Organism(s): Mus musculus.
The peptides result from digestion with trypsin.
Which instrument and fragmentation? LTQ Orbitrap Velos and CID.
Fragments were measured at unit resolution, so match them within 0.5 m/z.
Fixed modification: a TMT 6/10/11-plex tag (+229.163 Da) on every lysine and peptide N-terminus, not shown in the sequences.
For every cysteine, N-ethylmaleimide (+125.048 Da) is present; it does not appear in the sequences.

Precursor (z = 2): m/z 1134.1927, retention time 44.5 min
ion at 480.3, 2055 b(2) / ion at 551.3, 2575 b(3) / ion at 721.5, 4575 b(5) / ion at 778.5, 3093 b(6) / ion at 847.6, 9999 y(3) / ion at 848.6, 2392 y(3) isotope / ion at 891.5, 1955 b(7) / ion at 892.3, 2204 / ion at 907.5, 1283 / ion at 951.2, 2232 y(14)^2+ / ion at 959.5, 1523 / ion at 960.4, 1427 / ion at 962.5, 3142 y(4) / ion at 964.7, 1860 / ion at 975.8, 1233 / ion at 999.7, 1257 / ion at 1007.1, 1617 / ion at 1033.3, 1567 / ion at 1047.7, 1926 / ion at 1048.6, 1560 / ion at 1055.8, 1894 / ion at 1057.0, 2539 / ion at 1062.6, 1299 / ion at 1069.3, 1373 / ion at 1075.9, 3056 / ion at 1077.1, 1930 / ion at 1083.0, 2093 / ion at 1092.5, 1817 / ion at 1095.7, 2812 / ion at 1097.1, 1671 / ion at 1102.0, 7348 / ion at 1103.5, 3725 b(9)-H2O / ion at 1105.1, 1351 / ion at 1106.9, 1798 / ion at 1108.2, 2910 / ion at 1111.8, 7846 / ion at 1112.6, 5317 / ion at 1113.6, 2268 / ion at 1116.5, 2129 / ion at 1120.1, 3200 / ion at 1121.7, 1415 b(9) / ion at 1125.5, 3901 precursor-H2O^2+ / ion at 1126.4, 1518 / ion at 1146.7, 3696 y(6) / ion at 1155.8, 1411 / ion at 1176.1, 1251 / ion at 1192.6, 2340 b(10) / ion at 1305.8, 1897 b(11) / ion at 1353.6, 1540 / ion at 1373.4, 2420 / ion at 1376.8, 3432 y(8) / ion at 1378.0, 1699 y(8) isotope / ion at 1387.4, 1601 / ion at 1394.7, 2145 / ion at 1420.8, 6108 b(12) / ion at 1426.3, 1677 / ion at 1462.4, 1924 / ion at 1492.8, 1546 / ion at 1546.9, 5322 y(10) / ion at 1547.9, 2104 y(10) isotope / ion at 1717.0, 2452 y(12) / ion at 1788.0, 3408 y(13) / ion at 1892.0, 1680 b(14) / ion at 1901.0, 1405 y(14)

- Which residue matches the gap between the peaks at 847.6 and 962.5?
  The match is aspartate (D): gap 114.9, residue mass 115.0.

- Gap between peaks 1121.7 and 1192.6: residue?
  The distance between the peaks is 70.9, which fits the residue mass of alanine (A), 71.0.

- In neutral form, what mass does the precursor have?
  2266.371 Da, obtained as 2 × (m/z − 1.00728).

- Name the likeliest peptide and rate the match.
  HLAGLGLTEAIDKNK, probability 99%